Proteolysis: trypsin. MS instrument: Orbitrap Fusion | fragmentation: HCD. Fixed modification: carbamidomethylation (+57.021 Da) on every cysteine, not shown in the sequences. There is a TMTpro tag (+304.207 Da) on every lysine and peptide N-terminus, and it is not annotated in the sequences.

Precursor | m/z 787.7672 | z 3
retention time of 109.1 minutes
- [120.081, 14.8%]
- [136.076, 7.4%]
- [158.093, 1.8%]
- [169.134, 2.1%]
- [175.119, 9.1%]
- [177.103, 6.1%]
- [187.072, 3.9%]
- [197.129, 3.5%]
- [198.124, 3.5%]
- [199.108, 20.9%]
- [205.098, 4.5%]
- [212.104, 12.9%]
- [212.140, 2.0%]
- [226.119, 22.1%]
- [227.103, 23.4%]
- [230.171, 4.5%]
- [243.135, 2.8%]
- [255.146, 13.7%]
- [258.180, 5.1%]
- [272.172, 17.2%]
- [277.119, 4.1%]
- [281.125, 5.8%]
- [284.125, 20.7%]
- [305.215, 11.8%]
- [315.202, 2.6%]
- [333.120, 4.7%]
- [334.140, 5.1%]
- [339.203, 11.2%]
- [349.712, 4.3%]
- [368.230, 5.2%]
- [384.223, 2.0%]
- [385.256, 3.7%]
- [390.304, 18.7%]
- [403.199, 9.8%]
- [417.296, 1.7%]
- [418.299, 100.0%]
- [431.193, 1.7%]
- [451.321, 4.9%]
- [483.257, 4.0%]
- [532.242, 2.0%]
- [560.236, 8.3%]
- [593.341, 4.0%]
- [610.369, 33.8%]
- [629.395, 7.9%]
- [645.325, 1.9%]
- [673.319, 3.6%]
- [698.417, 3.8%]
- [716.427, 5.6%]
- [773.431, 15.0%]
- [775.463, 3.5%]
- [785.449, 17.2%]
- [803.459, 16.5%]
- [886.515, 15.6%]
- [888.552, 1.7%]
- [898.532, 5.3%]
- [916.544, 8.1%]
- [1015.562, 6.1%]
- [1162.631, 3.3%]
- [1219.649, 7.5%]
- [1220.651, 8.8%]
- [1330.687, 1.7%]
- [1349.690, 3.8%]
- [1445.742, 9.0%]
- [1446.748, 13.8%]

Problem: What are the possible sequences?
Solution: LPNSSLPEGFELYPQLPR (99%)

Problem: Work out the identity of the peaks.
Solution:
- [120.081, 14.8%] [imm(F)]
- [136.076, 7.4%] [imm(Y)]
- [158.093, 1.8%] [y1-NH3]
- [169.134, 2.1%] [unassigned]
- [175.119, 9.1%] [y1]
- [177.103, 6.1%] [internal-GF-CO]
- [187.072, 3.9%] [internal-EG]
- [197.129, 3.5%] [unassigned]
- [198.124, 3.5%] [internal-PQ-CO]
- [199.108, 20.9%] [internal-PE-CO]
- [205.098, 4.5%] [internal-GF]
- [212.104, 12.9%] [internal-PN]
- [212.140, 2.0%] [unassigned]
- [226.119, 22.1%] [internal-PQ]
- [227.103, 23.4%] [internal-PE]
- [230.171, 4.5%] [unassigned]
- [243.135, 2.8%] [internal-EL]
- [255.146, 13.7%] [y2-NH3]
- [258.180, 5.1%] [unassigned]
- [272.172, 17.2%] [y2]
- [277.119, 4.1%] [internal-FE]
- [281.125, 5.8%] [unassigned]
- [284.125, 20.7%] [internal-PEG]
- [305.215, 11.8%] [whole tag]
- [315.202, 2.6%] [unassigned]
- [333.120, 4.7%] [unassigned]
- [334.140, 5.1%] [internal-EGF]
- [339.203, 11.2%] [internal-PQL]
- [349.712, 4.3%] [unassigned]
- [368.230, 5.2%] [y3-NH3]
- [384.223, 2.0%] [unassigned]
- [385.256, 3.7%] [y3]
- [390.304, 18.7%] [a1]
- [403.199, 9.8%] [unassigned]
- [417.296, 1.7%] [unassigned]
- [418.299, 100.0%] [b1]
- [431.193, 1.7%] [internal-PEGF]
- [451.321, 4.9%] [unassigned]
- [483.257, 4.0%] [unassigned]
- [532.242, 2.0%] [unassigned]
- [560.236, 8.3%] [internal-PEGFE]
- [593.341, 4.0%] [y5-NH3]
- [610.369, 33.8%] [y5]
- [629.395, 7.9%] [b3]
- [645.325, 1.9%] [unassigned]
- [673.319, 3.6%] [internal-PEGFEL]
- [698.417, 3.8%] [b4-H2O]
- [716.427, 5.6%] [b4]
- [773.431, 15.0%] [y6]
- [775.463, 3.5%] [a5]
- [785.449, 17.2%] [b5-H2O]
- [803.459, 16.5%] [b5]
- [886.515, 15.6%] [y7]
- [888.552, 1.7%] [a6]
- [898.532, 5.3%] [b6-H2O]
- [916.544, 8.1%] [b6]
- [1015.562, 6.1%] [y8]
- [1162.631, 3.3%] [y9]
- [1219.649, 7.5%] [y10]
- [1220.651, 8.8%] [y10 iso1]
- [1330.687, 1.7%] [y11-H2O]
- [1349.690, 3.8%] [unassigned]
- [1445.742, 9.0%] [y12]
- [1446.748, 13.8%] [y12 iso1]

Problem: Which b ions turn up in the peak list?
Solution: b1, b3, b4, b5 and b6.